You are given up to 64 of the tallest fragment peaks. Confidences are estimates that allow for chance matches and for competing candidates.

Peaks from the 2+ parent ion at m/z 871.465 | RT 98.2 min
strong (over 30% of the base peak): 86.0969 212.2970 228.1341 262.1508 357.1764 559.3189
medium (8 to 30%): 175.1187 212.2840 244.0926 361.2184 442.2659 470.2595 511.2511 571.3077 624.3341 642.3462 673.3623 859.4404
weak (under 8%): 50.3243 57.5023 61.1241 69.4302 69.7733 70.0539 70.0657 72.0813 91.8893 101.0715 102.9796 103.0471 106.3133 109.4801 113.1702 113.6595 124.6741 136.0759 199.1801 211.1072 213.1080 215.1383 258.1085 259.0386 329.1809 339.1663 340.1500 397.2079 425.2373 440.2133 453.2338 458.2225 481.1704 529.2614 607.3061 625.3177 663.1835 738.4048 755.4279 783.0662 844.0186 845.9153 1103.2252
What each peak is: 175.1187 y1+, 262.1508 y2+, 361.2184 y3+, 559.3189 y5+, 673.3623 y6+, 859.4404 y7+, 228.1341 b2+, 357.1764 b3+, 470.2595 b4+, 571.3077 b5+, 642.3462 b6+, 755.4279 b7+, 211.1072 b2-NH3+, 339.1663 b3-H2O+, 340.1500 b3-NH3+, 453.2338 b4-NH3+, 624.3341 b6-H2O+, 625.3177 b6-NH3+, 738.4048 b7-NH3+, 329.1809 a3+, 442.2659 a4+, 215.1383 internal IT, 244.0926 internal NE, 458.2225 internal NEIT, 70.0657 P immonium, 72.0813 V immonium, 86.0969 L/I immonium, 101.0715 Q immonium
Proposed peptides:
* LNEITALQWNPTVSR (prob. 0.99)
PTMs: none
Chemical formula: C77H124N22O24
Theoretical neutral mass: 1740.9159 Da
Bond coverage: 12 of 14
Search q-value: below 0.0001
From protein: Protein transport protein SEC31 (CNAG_04803, J9VT51)
Protein positions: 174-188
Protein's organism: Cryptococcus neoformans

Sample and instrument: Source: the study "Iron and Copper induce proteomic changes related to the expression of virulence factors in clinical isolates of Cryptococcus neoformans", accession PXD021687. The sample was prepared from Cryptococcus neoformans VNI. Sample conditions: strain: clinical isolate 2807 (VNI); material: cytoplasmic protein extract of yeast cells; medium: minimal medium. The proteins were cleaved with trypsin. Analysis was carried out on Q Exactive HF.